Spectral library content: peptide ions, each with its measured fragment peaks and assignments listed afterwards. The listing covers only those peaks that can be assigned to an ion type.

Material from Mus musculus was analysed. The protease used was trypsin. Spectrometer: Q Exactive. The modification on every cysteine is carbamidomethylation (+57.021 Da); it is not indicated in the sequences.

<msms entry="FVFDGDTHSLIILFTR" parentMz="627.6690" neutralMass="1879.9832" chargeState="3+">
<mz>110.071 120.081 175.118 219.148 239.113 247.143 259.139 276.168 288.082 406.207 423.236 435.150 536.316 600.858 649.402 762.486 875.565 944.578 962.599 1081.649 1099.671 1200.693 1372.747 1469.773 1487.782 1616.839 1634.841</mz>
<abundance>8 100 5 70 5 16 2 3 3 3 7 3 15 3 18 27 24 4 68 8 26 5 15 10 46 14 43</abundance>
<assignment>"immonium H" "immonium F" "y1+" "a2+" "int. TH" "b2+" "y2-NH3+" "y2+" "int. DGD" "y3-NH3+" "y3+" "int. FDGD" "y4+" "y10++" "y5+" "y6+" "y7+" "y8-H2O+" "y8+" "y9-H2O+" "y9+" "y10+" "y12+" "y13-H2O+" "y13+" "y14-H2O+" "y14+"</assignment>
</msms>
Posterior probability: 99%